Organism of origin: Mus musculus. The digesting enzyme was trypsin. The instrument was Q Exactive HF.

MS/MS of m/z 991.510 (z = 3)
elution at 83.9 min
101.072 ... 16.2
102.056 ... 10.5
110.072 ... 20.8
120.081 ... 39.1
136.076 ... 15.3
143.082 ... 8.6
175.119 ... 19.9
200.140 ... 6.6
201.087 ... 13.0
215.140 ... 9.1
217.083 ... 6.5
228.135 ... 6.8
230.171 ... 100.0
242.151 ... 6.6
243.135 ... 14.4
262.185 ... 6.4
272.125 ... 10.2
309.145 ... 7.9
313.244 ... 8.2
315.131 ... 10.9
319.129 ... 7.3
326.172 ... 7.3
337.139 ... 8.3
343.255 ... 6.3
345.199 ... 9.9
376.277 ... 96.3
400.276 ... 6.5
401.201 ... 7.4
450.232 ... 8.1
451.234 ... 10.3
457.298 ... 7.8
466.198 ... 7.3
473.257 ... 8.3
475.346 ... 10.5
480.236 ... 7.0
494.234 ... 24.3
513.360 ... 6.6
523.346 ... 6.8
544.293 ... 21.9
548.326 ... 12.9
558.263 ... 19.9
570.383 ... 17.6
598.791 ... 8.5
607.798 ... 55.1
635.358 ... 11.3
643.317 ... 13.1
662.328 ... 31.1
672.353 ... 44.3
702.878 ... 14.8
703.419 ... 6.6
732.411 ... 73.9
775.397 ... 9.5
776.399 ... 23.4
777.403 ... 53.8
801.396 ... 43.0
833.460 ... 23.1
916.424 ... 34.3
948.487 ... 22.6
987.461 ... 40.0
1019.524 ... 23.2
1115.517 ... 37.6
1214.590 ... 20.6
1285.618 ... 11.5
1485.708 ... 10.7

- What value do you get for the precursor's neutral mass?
  2971.508 Da. Working: subtract the proton mass 1.00728 from the m/z, then multiply by 3.

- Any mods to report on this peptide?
  Yes. The peptide carries the following: a TMT 6/10/11-plex tag on the N-terminus and a TMT 6/10/11-plex tag on K24.

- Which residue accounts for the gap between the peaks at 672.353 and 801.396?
  The peaks are 129.043 apart, matching glutamate (E) with residue mass 129.043.

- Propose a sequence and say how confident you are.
  1. (+229.16)-DQAQEDAQVAAEILEIADTPSGDK(+229.16) - 99%

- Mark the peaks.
  Q immonium	101.072
E immonium	102.056
int(AA)	143.082
int(QV-CO)	200.140
int(AE)	201.087
int(EI-CO)	215.140
int(DT)	217.083
int(QV)	228.135
whole tag	230.171
int(VAA)	242.151
int(EI)	243.135
int(AAE)	272.125
int(DAQ)	315.131
b1	345.199
y1	376.277
int(IADT)	401.201
b2	473.257
b3	544.293
y3	548.326
y4	635.358
b4	672.353
y5	732.411
b5	801.396
y6	833.460
b6	916.424
y7	948.487
b7	987.461
y8	1019.524
b8	1115.517
b9	1214.590
b10	1285.618
b12	1485.708

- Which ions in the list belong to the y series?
  y1, y3, y4, y5, y6, y7 and y8.

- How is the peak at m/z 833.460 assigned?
  Ion: y6. m/z: 833.460. Corresponds to the last 6 residues (TPSGDK), charge 1+.

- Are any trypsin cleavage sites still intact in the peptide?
  The peptide contains none.

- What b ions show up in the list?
  b1, b2, b3, b4, b5, b6, b7, b8, b9, b10 and b12.